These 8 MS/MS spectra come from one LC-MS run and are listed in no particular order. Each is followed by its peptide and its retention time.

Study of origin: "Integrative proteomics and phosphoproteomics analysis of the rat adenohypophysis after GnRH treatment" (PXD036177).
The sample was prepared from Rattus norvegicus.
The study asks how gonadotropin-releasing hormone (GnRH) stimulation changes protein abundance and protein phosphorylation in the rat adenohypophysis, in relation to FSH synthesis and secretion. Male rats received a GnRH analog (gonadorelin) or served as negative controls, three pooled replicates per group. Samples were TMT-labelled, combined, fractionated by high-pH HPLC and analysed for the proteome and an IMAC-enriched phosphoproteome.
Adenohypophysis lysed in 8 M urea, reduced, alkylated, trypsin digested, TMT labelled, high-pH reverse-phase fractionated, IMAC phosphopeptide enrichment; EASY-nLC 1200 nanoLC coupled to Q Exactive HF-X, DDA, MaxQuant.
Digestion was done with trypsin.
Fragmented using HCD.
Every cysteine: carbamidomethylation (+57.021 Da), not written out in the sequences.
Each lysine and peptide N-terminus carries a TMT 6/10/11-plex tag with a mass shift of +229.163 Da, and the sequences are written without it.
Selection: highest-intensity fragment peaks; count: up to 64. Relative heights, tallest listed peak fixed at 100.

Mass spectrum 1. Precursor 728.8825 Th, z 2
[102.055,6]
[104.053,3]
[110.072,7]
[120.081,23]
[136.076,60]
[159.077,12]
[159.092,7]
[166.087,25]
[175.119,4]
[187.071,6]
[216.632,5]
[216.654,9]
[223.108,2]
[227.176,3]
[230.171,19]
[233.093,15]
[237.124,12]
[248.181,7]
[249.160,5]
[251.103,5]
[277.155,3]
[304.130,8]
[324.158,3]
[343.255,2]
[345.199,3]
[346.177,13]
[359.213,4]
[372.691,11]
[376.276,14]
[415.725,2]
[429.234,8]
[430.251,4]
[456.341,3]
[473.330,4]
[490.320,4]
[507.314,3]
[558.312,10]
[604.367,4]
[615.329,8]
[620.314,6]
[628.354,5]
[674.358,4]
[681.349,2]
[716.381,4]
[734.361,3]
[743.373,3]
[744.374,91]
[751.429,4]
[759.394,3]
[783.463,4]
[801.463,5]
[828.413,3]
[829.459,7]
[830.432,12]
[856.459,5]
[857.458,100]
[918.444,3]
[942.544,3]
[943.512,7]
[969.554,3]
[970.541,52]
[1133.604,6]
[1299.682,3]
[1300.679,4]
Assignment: EAQGEILYSAF [very high]
Ions assigned: y1 = 166.087; y2 = 237.124; y3 = 324.158; b1 = 359.213; b2 = 430.251; b3 = 558.312; b4 = 615.329; b5 = 744.374; b6 = 857.458; b7 = 970.541; b8 = 1133.604; a5 = 716.381; a6 = 829.459; a7 = 942.544; SA internal = 159.077; GE internal = 187.071; YS-CO internal = 223.108; IL internal = 227.176; YS-H2O internal = 233.093; LY-CO internal = 249.160; YS internal = 251.103; LY internal = 277.155; E immonium = 102.055; F immonium = 120.081; Y immonium = 136.076; tag ion = 230.171
RT: 48.5 min

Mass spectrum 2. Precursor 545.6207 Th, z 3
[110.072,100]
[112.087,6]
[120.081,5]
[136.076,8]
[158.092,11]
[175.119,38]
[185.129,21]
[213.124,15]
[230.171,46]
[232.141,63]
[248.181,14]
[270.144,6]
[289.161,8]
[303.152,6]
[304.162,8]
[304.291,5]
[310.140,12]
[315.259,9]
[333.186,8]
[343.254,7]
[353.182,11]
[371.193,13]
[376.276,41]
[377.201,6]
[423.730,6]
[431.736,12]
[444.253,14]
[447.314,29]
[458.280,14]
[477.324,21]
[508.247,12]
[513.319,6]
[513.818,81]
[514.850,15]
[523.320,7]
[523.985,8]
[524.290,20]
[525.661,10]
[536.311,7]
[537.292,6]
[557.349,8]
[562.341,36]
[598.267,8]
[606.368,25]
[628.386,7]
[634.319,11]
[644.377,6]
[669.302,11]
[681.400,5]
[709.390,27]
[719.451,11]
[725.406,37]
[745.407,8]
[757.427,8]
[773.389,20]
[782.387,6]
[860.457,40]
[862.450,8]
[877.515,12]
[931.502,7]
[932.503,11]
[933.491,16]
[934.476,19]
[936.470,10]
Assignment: M(ox)MPPAHYDAK [high]; else MM(ox)PPAHYDAK [very low]
Ions assigned (top candidate): y1 = 376.276; y2 = 447.314; y3 = 562.341; y4 = 725.406; y5 = 862.450; y5 2+ = 431.736; y6 = 933.491; b1 = 377.201; b2 = 508.247; b5 = 773.389; b5-CH4SO = 709.390; p-CH4SO 3+ = 524.290; H immonium = 110.072; Y immonium = 136.076; tag ion = 230.171
RT: 21.8 min

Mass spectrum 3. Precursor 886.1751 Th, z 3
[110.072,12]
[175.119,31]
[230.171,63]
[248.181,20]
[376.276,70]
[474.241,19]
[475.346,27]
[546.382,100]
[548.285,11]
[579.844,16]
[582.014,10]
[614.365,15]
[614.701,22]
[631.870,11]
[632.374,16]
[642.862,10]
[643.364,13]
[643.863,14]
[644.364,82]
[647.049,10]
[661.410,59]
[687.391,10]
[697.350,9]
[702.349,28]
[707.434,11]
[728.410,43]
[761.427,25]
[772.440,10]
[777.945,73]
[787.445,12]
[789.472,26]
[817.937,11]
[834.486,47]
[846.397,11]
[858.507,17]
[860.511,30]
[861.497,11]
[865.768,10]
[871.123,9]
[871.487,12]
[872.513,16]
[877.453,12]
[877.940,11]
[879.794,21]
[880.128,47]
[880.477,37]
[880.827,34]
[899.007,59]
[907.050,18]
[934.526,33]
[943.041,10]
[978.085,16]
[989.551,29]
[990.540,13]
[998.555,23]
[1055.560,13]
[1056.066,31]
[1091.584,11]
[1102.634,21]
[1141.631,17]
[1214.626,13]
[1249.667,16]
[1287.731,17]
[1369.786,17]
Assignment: EDLDKVEPAVIEAQN(deam)AVK [very high]
Ions assigned: y1 = 376.276; y2 = 475.346; y3 = 546.382; y4 = 661.410; y5 = 789.472; y6 = 860.511; y7 = 989.551; y8 = 1102.634; y11 = 1369.786; y14 2+ = 978.085; b2 = 474.241; b4 = 702.349; b6 2+ = 579.844; b7 = 1287.731; b7 2+ = 644.364; b9 2+ = 728.410; b10 2+ = 777.945; b11 2+ = 834.486; b12 2+ = 899.007; b13 2+ = 934.526; b14 2+ = 998.555; b15 2+ = 1056.066; b16 2+ = 1091.584; y5-NH3 = 772.440; tag ion = 230.171
RT: 43.0 min

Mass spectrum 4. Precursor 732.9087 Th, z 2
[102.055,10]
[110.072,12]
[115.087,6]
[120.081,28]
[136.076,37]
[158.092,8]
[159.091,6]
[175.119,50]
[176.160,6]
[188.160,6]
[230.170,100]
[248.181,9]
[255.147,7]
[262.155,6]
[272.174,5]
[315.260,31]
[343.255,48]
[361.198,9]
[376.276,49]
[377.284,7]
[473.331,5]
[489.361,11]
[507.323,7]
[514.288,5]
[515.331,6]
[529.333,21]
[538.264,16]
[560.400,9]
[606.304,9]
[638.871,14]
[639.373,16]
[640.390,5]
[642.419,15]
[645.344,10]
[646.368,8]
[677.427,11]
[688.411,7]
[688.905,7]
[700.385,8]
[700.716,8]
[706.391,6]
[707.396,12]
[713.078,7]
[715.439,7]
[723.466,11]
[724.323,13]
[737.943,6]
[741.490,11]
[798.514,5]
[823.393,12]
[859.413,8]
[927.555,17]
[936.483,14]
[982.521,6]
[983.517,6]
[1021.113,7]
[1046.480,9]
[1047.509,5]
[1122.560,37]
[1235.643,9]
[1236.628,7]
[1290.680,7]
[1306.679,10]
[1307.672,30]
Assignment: IWIVGEYAER [very high]
Ions assigned: y1 = 175.119; y4 = 538.264; y6 = 724.323; y7 = 823.393; y8 = 936.483; y9 = 1122.560; b1 = 343.255; b2 = 529.333; b3 = 642.419; b4 = 741.490; b5 = 798.514; b6 = 927.555; b9 = 1290.680; y1-NH3 = 158.092; b4-H2O = 723.466; a1 = 315.260; E immonium = 102.055; Y immonium = 136.076; W immonium = 159.091; tag ion = 230.170
RT: 47.7 min

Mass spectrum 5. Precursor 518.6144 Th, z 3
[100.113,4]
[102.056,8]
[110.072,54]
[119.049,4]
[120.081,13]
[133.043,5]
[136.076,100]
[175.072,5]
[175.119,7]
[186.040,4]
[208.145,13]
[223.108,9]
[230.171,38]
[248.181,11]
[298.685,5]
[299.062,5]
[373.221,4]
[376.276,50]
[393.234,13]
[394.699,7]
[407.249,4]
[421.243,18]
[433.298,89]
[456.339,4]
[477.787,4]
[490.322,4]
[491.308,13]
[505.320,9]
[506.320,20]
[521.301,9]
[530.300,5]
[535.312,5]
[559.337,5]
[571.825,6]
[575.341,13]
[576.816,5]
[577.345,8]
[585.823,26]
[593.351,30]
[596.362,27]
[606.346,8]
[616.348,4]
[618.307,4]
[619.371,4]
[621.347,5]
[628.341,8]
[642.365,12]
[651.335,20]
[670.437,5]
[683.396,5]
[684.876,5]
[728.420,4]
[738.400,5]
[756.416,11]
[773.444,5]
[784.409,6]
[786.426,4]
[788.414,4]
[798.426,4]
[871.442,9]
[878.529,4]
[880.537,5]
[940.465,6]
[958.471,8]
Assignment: YISYN(deam)SYGK [very high]
Ions assigned: y1 = 376.276; y2 = 433.298; y3 = 596.362; y3 2+ = 298.685; y4 = 683.396; y5 = 798.426; b1 = 393.234; b2 = 506.320; b3 = 593.351; b4 = 756.416; b5 = 871.442; b6 = 958.471; b3-H2O = 575.341; b4-H2O = 738.400; b6-H2O = 940.465; a4 = 728.420; Y immonium = 136.076; tag ion = 230.171
RT: 33.9 min

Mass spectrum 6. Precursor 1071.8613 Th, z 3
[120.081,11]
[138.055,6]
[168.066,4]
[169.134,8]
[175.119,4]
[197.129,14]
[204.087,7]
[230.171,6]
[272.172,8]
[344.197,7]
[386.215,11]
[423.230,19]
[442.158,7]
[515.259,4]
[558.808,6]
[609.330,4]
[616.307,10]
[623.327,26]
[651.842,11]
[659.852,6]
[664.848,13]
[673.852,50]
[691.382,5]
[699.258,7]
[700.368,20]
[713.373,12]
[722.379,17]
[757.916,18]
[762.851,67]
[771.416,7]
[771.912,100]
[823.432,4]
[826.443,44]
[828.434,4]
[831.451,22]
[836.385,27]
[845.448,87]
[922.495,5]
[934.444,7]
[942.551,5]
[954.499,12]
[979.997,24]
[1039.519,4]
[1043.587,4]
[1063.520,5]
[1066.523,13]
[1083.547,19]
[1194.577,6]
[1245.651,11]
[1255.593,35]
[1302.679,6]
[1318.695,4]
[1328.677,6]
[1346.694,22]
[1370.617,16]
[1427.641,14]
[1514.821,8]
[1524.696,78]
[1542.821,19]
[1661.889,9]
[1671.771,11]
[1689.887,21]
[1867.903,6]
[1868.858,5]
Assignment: ACRLDLSAETPVFPGN(deam)GDEQPLTENPR [very high]
Ions assigned: y1 = 175.119; y2 = 272.172; y3 = 386.215; y4 = 515.259; y5 = 616.307; y7 = 826.443; y8 = 954.499; y9 = 1083.547; y11 = 1255.593; y12 = 1370.617; y13 = 1427.641; y14 = 1524.696; y14 2+ = 762.851; y15 = 1671.771; y15 2+ = 836.385; y17 = 1867.903; y17 2+ = 934.444; b5 = 845.448; b5 2+ = 423.230; b8 2+ = 558.808; b9 = 1245.651; b9 2+ = 623.327; b10 = 1346.694; b10 2+ = 673.852; b11 2+ = 722.379; b12 = 1542.821; b12 2+ = 771.912; b13 = 1689.887; b16 2+ = 979.997; b20 2+ = 1194.577; y9-NH3 = 1066.523; b5-NH3 = 828.434; b10-H2O = 1328.677; b10-H2O 2+ = 664.848; b11-H2O 2+ = 713.373; a10 = 1318.695; a12 = 1514.821; a13 = 1661.889; PV-CO internal = 169.134; PV internal = 197.129; PVF internal = 344.197; PGN(deam)GD internal = 442.158; F immonium = 120.081; tag ion = 230.171
RT: 44.5 min

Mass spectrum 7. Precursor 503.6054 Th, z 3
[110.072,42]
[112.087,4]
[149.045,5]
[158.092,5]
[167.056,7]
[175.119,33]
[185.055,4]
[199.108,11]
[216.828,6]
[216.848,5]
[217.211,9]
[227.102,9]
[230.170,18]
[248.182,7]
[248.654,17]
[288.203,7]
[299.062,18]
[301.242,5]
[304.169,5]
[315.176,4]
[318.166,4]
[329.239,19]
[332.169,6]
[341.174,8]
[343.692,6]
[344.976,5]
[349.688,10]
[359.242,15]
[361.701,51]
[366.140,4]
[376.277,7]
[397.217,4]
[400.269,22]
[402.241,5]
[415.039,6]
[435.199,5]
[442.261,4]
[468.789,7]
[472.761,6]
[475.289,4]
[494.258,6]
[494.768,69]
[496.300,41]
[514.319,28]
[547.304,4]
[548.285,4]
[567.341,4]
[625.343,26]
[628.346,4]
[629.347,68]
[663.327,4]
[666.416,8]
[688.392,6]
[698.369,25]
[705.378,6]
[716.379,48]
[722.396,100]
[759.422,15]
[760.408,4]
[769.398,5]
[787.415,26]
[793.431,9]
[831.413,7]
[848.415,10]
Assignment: VANDSAPEHALR [very high]
Ions assigned: y1 = 175.119; y2 = 288.203; y3 = 359.242; y4 = 496.300; y4 2+ = 248.654; y5 = 625.343; y6 = 722.396; y6 2+ = 361.701; y7 = 793.431; y7 2+ = 397.217; b1 = 329.239; b3 = 514.319; b4 = 629.347; b5 = 716.379; b6 = 787.415; y1-NH3 = 158.092; y5-H2O 2+ = 304.169; b5-H2O = 698.369; b6-H2O = 769.398; a1 = 301.242; a6 = 759.422; PE-CO internal = 199.108; PE internal = 227.102; APEH internal = 435.199; PEHAL internal = 548.285; H immonium = 110.072; R-NH3 immonium = 112.087; tag ion = 230.170
RT: 17.3 min

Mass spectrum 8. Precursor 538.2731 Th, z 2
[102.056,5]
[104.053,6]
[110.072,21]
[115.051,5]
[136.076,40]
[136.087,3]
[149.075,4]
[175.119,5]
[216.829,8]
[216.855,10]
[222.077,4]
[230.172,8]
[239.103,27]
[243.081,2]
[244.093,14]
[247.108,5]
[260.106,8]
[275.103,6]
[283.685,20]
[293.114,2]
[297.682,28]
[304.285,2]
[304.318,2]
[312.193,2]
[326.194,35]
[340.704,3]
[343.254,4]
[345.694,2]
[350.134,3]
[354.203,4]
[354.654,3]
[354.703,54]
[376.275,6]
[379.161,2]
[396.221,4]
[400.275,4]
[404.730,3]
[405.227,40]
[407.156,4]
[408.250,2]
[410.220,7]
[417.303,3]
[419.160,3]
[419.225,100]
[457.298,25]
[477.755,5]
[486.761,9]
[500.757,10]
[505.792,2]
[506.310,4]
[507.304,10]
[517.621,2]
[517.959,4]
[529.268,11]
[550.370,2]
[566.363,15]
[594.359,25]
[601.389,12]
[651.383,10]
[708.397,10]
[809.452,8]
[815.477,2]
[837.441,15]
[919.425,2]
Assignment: IGGHGGEYG [very high]
Ions assigned: y2 = 239.103; b1 = 343.254; b2 = 400.275; b3 = 457.298; b4 = 594.359; b4 2+ = 297.682; b5 = 651.383; b5 2+ = 326.194; b6 = 708.397; b6 2+ = 354.703; b7 = 837.441; b7 2+ = 419.225; b8 2+ = 500.757; y3-H2O = 350.134; y4-H2O = 407.156; b6-H2O 2+ = 345.694; b7-H2O 2+ = 410.220; a4 = 566.363; a7 = 809.452; p-H2O 2+ = 529.268; GG internal = 115.051; GGE internal = 244.093; EY-H2O internal = 275.103; EY internal = 293.114; E immonium = 102.056; H immonium = 110.072; Y immonium = 136.076; tag ion = 230.172
RT: 16.8 min